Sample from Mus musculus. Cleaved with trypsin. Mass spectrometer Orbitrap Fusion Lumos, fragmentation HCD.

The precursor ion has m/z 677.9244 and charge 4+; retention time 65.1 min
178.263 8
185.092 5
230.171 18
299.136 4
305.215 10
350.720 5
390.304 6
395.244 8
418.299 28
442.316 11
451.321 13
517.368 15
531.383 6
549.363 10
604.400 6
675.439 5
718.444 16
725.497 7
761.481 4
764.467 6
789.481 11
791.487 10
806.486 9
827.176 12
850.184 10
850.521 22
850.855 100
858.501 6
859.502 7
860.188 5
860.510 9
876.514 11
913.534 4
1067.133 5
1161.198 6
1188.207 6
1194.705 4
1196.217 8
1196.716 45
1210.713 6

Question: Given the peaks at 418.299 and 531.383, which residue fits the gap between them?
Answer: For a gap of 113.084, the match is leucine or isoleucine (L/I), with residue mass 113.084.

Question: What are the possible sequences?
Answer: (tmtpro)-IITEK(tmtpro)GVFDVDK(tmtpro)K(tmtpro)
Estimated confidence: 0.99
Lower-ranked matches: none in contention

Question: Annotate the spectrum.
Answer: 451.321 (y1 +K(tmtpro)) | 442.316 (y2(2+) +K(tmtpro)) | 549.363 (y4(2+) +VD) | 764.467 (y12(3+)) | 418.299 (b1 +(tmtpro)-I) | 531.383 (b2 +I) | 761.481 (b4 +TE) | 675.439 (b7(2+) +K(tmtpro)GV) | 806.486 (b9(2+) +FD) | 913.534 (b11(2+) +VD) | 390.304 (a1) | 718.444 (internal EK(tmtpro)GV) | 305.215 (tag ion)